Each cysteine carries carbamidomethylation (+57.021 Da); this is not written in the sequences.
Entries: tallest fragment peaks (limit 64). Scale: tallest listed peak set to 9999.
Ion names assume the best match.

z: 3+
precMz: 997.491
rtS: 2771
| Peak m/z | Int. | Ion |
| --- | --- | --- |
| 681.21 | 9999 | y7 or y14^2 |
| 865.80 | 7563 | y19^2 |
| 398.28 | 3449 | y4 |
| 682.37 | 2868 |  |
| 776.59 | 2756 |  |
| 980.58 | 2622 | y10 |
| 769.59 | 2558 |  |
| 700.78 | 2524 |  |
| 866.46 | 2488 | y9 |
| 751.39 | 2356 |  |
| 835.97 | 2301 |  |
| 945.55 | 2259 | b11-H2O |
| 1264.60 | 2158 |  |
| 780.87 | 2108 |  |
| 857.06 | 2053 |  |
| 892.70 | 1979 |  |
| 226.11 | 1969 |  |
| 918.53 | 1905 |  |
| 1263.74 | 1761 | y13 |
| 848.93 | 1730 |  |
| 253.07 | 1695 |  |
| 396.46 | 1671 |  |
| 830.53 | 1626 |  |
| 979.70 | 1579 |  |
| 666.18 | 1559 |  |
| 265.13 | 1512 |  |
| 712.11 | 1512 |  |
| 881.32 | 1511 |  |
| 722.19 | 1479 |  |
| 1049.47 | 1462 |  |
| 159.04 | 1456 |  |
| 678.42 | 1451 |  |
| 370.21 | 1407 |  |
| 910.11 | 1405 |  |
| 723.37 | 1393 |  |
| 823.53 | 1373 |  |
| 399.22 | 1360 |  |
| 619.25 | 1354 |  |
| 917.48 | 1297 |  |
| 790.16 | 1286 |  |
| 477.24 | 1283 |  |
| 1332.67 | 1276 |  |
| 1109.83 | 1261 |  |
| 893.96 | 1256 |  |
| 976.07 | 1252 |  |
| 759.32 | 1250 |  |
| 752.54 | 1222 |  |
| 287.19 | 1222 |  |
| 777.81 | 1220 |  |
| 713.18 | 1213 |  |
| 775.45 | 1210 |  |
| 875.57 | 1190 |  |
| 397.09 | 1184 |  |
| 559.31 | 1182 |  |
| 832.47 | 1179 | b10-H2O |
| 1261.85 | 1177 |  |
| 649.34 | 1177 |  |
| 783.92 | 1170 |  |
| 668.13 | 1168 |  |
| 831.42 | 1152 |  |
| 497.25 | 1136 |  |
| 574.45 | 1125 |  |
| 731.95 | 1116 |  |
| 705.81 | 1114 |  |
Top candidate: GDSGPPGPQGLQGIPGTGGPPGENGKPGEPGPK [tentative, 60%] / something unlisted [tentative, 40%]

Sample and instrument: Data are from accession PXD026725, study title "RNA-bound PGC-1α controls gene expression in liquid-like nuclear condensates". The sample originates from Mus musculus. The study asks how the C-terminal domain of the transcriptional coactivator PGC-1α binds RNA and assembles protein complexes in muscle cells. Recombinant His-tagged PGC-1α CTD was used to pull down interacting proteins from C2C12 myotube nuclear extracts, with or without RNase treatment, against no-bait controls; TMT proteomics was also performed. Protein digestion was performed with trypsin. Low-resolution MS/MS; allow 0.5 m/z on fragment masses.